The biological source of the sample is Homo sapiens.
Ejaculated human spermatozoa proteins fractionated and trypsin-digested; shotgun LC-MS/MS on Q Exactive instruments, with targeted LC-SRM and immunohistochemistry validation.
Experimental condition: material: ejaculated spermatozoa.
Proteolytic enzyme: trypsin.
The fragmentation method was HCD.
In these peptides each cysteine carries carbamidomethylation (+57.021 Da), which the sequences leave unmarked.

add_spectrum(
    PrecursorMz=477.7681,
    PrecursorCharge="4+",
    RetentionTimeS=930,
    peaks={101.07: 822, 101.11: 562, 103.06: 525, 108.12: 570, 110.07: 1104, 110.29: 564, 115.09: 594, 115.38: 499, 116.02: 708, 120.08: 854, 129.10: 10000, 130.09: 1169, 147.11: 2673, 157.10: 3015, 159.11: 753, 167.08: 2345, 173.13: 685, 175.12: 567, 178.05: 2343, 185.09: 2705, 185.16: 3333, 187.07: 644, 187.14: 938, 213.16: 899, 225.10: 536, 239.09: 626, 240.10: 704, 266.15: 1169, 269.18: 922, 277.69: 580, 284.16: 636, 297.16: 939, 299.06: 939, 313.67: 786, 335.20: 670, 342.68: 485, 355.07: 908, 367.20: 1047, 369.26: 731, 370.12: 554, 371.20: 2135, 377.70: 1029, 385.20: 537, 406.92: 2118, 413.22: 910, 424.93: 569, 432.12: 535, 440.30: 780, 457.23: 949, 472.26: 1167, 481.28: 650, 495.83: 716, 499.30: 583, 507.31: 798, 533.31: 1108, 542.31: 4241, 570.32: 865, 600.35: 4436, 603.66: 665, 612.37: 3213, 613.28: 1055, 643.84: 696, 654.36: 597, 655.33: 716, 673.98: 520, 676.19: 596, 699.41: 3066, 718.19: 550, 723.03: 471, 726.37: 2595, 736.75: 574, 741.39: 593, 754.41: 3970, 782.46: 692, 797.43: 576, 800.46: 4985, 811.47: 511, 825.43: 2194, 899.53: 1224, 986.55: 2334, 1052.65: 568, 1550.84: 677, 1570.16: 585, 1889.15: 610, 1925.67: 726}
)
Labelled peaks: y1+ = 147.11, y3+ = 371.20, y4+ = 499.30, y5+ = 600.35, y6+ = 699.41, y7+ = 800.46, y8+ = 899.53, y9+ = 986.55, y10++ = 542.31, y17+++ = 603.66, b2+ = 213.16, b3+ = 369.26, b4+ = 440.30, b5++ = 269.18, b7+ = 754.41, b7++ = 377.70, b8+ = 825.43, b8++ = 413.22, y1-H2O+ = 129.10, y1-NH3+ = 130.09, y4-H2O+ = 481.28, y7-H2O+ = 782.46, y10-H2O++ = 533.31, y14-NH3++ = 726.37, a2+ = 185.16, internal-PS-CO = 157.10, internal-PS-H2O = 167.08, internal-PS = 185.09, internal-SH = 225.10, internal-PSV-H2O = 266.15, internal-PSV = 284.16, internal-PSVT = 385.20, immonium K = 101.11, immonium H = 110.07
Possible identities:
1. VLRAPCGAPSVTVTKSHK [confident, 99%]
Modifications: only the fixed ones
Bonds covered: 15 of 17
Protein match: Outer dense fiber protein 2 (ODF2, Q5BJF6)
Protein positions: 28-45
Neutral mass: 1907.043 Da
Order not fixed by the main ion series: C6-G7, S16-H17